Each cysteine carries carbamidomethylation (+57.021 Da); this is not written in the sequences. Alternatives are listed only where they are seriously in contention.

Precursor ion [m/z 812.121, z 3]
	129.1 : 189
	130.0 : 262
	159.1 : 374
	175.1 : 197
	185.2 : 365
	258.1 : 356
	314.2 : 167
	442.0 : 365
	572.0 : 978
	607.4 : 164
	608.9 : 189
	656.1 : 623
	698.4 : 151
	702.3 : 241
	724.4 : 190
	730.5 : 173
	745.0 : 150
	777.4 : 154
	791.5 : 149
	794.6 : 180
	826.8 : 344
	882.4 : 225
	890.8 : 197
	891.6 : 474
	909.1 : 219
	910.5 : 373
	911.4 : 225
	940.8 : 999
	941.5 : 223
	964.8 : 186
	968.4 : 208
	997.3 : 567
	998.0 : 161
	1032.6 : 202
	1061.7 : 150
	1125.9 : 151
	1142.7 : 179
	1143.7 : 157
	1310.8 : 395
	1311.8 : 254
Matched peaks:
| m/z | ion |
|---|---|
| 175.1 | y1 |
| 1032.6 | y9 |
| 608.9 | y11++ |
| 826.8 | y16++ |
| 890.8 | y17++ |
| 940.8 | y18++ |
| 997.3 | y19++ |
| 1125.9 | y21++ |
| 185.2 | b2 |
| 314.2 | b3 |
Suggested sequence: LAEQIVEAGAHVLAIKDM(ox)AGLLR [secure, 99%]
Modified residues: oxidation on M18
Molecular formula: C107H184N30O32S
Matched intensity: 29%
Bonds covered: 9 of 22
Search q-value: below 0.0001
Observed mass: 2433.341 Da
Order taken from the database: L1-A2, A8-V12, L13-A14, I15-L22

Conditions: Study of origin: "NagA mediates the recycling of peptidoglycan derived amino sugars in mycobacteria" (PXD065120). The origin of the sample is Mycolicibacterium smegmatis. Sample details: material: whole cells; medium: Middlebrook 7H9; time: mid-exponential phase (OD600 0.8); genotype: nagA deletion mutant. Proteolysis: trypsin. What were the spectra measured on? Orbitrap Fusion. Fragments were measured at unit resolution, so match them within 0.5 m/z.